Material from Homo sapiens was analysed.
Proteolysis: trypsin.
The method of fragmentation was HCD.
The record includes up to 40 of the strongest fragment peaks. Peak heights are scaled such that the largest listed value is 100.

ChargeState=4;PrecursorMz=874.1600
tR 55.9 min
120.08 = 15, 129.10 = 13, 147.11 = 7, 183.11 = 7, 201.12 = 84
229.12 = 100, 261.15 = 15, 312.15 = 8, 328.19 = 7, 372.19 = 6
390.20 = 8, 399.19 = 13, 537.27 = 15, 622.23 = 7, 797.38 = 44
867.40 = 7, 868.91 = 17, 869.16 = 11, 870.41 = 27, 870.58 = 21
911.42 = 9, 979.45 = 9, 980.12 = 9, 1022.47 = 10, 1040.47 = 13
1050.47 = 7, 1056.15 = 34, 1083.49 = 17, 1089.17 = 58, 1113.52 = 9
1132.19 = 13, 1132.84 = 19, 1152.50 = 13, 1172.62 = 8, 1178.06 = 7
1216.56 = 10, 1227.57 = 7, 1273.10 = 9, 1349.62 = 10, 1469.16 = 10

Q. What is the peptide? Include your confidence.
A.
- VEVTEFEDIKSGYRIDFYFDENPYFENK (confidence 0.99)

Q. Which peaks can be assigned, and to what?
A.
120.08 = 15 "immonium F", 129.10 = 13 "y1-18", 147.11 = 7 "y1", 183.11 = 7 "unknown", 201.12 = 84 "a2"
229.12 = 100 "b2", 261.15 = 15 "y2", 312.15 = 8 "unknown", 328.19 = 7 "b3", 372.19 = 6 "y3-18"
390.20 = 8 "y3", 399.19 = 13 "y6(2+)", 537.27 = 15 "y4", 622.23 = 7 "unknown", 797.38 = 44 "y6"
867.40 = 7 "unknown", 868.91 = 17 "unknown", 869.16 = 11 "unknown", 870.41 = 27 "unknown", 870.58 = 21 "unknown"
911.42 = 9 "y7", 979.45 = 9 "y23(3+)", 980.12 = 9 "unknown", 1022.47 = 10 "y24(3+)", 1040.47 = 13 "y8"
1050.47 = 7 "unknown", 1056.15 = 34 "y25(3+)", 1083.49 = 17 "unknown", 1089.17 = 58 "y26(3+)", 1113.52 = 9 "unknown"
1132.19 = 13 "y27(3+)", 1132.84 = 19 "unknown", 1152.50 = 13 "y18(2+)", 1172.62 = 8 "unknown", 1178.06 = 7 "unknown"
1216.56 = 10 "y19(2+)", 1227.57 = 7 "b20(2+)", 1273.10 = 9 "y20(2+)", 1349.62 = 10 "unknown", 1469.16 = 10 "unknown"